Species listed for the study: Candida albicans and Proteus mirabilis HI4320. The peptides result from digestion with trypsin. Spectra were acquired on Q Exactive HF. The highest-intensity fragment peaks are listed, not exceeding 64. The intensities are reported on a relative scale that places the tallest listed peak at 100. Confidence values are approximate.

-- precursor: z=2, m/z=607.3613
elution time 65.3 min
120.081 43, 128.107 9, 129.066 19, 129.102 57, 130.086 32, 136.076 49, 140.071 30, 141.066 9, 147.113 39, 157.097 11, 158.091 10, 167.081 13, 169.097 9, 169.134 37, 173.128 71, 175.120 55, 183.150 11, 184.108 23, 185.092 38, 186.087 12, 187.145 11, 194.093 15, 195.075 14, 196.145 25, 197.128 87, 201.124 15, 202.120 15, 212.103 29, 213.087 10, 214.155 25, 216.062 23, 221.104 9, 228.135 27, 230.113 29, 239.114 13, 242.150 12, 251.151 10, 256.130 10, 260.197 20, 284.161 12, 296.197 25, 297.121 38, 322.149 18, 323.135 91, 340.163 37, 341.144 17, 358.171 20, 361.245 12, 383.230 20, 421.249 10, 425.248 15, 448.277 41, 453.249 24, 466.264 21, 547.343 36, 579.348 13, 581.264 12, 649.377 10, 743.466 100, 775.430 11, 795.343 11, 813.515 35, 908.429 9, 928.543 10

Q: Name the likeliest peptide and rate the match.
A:
#1 QTQIPVVSTLK (prob. 0.99)

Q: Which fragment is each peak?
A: {"743.466": "y7+", "129.102": "y1-H2O+", "448.277": "y4+", "147.113": "y1+", "340.163": "b3-H2O+", "547.343": "y5+", "130.086": "y1-NH3+", "230.113": "b2+", "212.103": "b2-H2O+", "296.197": "PVV internal", "453.249": "b4-H2O+", "358.171": "b3+", "260.197": "y2+", "383.230": "PVVS internal", "341.144": "b3-NH3+", "202.120": "a2+", "361.245": "y3+", "213.087": "b2-NH3+"}